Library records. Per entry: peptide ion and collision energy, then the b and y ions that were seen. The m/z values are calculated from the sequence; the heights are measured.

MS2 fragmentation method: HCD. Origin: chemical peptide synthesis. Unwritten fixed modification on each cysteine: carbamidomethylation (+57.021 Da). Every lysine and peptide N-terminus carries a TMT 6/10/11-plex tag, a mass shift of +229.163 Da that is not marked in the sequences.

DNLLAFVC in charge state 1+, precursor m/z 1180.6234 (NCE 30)
179.048 2 y1
278.117 2 y2
345.197 10 b1
459.240 15 b2
572.324 44 b3
685.408 78 b4
756.445 100 b5
903.514 95 b6
1002.582 72 b7

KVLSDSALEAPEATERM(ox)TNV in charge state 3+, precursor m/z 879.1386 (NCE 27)
232.129 2 y2
343.752 2 b2(2+)
400.294 4 b3(2+)
443.810 3 b4(2+)
501.323 30 b5(2+)
544.839 9 b6(2+)
580.358 38 b7(2+)
582.272 21 y10(2+)
587.428 1 b1
617.790 6 y11(2+)
636.900 44 b8(2+)
701.421 90 b9(2+)
736.940 100 b10(2+)
765.356 2 y6
785.466 1 b11(2+)
849.988 6 b12(2+)
866.404 5 y7
885.506 3 b13(2+)
937.441 6 y8
1001.640 2 b5
1066.483 2 y9
1078.602 2 b16(2+)
1088.672 1 b6
1159.709 3 b7
1163.536 32 y10
1202.643 2 b18(2+)
1234.573 9 y11
1272.793 3 b8
1363.616 4 y12
1401.835 4 b9
1472.872 6 b10
1476.700 1 y13

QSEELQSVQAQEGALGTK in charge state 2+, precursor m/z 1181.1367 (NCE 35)
358.229 49 b1
376.276 69 y1
445.261 18 b2
477.323 23 y2
534.345 90 y3
574.303 45 b3
647.429 44 y4
703.346 100 b4
718.466 17 y5
775.488 76 y6
816.430 60 b5
904.530 42 y7
944.489 80 b6
1031.521 56 b7
1032.589 38 y8
1103.626 53 y9
1130.589 42 b8
1231.684 48 y10
1258.648 52 b9
1329.685 31 b10
1417.785 46 y12
1457.743 16 b11
1545.843 18 y13
1586.786 10 b12
1658.927 8 y14
1714.844 12 b14
1827.929 8 b15